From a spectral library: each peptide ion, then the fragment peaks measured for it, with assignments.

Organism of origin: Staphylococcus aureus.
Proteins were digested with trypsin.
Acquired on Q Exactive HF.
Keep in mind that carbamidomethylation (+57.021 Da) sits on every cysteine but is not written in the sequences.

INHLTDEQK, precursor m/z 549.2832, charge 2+
    84.045 / 28 imm E-H2O
    84.081 / 63 imm K-NH3
    86.097 / 80 imm L/I
    101.071 / 17 imm Q
    102.056 / 10 imm E
    110.072 / 100 imm H
    129.066 / 9
    129.103 / 83 y1-H2O
    130.086 / 39 y1-NH3
    147.113 / 46 y1
    175.119 / 43
    183.113 / 14
    199.181 / 9
    211.108 / 11 b2-NH3
    223.156 / 20 int. HL-CO
    235.083 / 21
    239.150 / 7
    240.134 / 16
    245.077 / 7 int. DE
    251.151 / 32 int. HL
    252.109 / 31 int. NH
    257.161 / 26 y2-H2O
    258.145 / 39 y2-NH3
    275.172 / 19 y2
    280.104 / 10
    347.183 / 16 b3-H2O
    348.166 / 29 b3-NH3
    365.193 / 58 b3
    369.177 / 11
    386.204 / 20 y3-H2O
    404.214 / 9 y3
    435.720 / 23 y7^2+
    467.227 / 14 b8-H2O^2+
    492.741 / 8 y8^2+
    519.242 / 8 y4
    532.259 / 9
    596.267 / 11
    620.289 / 35 y5
    733.373 / 31 y6
    870.432 / 9 y7
Assignment confidence: 99%

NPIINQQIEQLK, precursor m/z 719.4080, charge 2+
    101.071 / 60 imm Q
    110.072 / 24
    120.081 / 24
    129.102 / 44 y1-H2O
    130.087 / 29 y1-NH3
    136.076 / 44
    147.113 / 48 y1
    159.077 / 68
    175.119 / 35
    183.150 / 37
    187.072 / 43
    195.077 / 32 b2-NH3
    211.144 / 28
    212.103 / 40 b2
    217.082 / 19
    225.099 / 58
    228.135 / 21
    243.109 / 22
    258.109 / 23
    260.197 / 19 y2
    262.140 / 81
    266.150 / 45
    291.134 / 30
    307.177 / 27 b3-H2O
    308.161 / 92 b3-NH3
    324.167 / 30
    325.187 / 100 b3
    361.208 / 28
    371.167 / 30 int. NQQ
    371.228 / 23 y3-NH3
    484.251 / 24 int. INQQ
    508.277 / 49
    517.299 / 38 y4
    531.289 / 19
    607.345 / 19
    630.382 / 26 y5
    691.334 / 21
    1000.542 / 36 y8
    1113.631 / 35 y9
    1117.566 / 21
Assignment confidence: 99%